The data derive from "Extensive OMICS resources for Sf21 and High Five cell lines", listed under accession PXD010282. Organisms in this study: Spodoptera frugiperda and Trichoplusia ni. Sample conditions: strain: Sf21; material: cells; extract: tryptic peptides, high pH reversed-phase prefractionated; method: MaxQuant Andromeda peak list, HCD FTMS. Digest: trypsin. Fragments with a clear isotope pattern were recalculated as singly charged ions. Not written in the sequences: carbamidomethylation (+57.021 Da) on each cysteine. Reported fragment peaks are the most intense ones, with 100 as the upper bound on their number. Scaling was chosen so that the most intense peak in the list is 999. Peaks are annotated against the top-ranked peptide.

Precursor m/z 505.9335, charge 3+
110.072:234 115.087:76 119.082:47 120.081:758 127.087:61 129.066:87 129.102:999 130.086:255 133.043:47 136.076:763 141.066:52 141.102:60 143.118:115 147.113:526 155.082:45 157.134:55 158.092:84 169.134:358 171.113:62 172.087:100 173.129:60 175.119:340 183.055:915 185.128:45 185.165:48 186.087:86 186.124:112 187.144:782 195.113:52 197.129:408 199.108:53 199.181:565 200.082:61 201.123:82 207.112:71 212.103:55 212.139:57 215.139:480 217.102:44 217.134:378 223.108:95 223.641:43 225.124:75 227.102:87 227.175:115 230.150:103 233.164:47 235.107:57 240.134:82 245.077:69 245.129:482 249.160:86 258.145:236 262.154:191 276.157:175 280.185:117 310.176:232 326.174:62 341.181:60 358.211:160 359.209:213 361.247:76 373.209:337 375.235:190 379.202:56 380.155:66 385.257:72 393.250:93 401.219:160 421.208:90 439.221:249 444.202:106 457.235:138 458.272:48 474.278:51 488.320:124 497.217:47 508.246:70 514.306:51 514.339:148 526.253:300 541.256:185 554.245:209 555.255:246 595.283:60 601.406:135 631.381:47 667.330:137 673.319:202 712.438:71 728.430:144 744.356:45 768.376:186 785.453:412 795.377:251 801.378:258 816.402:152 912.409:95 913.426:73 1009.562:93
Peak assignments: 120.081 [imm. F], 129.102 [y(1)-H2O], 130.086 [y(1)-NH3], 136.076 [imm. Y], 147.113 [y(1)], 212.139 [b(2)-H2O], 230.150 [b(2)], 258.145 [y(2)-H2O], 276.157 [y(2)], 310.176 [b(3)-NH3], 358.211 [b(6)^2], 421.208 [y(3)-H2O], 439.221 [y(3)], 474.278 [b(4)], 508.246 [y(4)-H2O], 526.253 [y(4)], 673.319 [y(5)], 744.356 [y(6)], 801.378 [y(7)], 912.409 [y(8)-NH3]
Proposed peptide: TKPFIQGAFSYEK
Chance of being right: 0.99
Formula: C72H106N16O20
Theoretical neutral mass: 1514.7769 Da
Share of listed intensity explained: 32%
Neutral mass: 1514.779 Da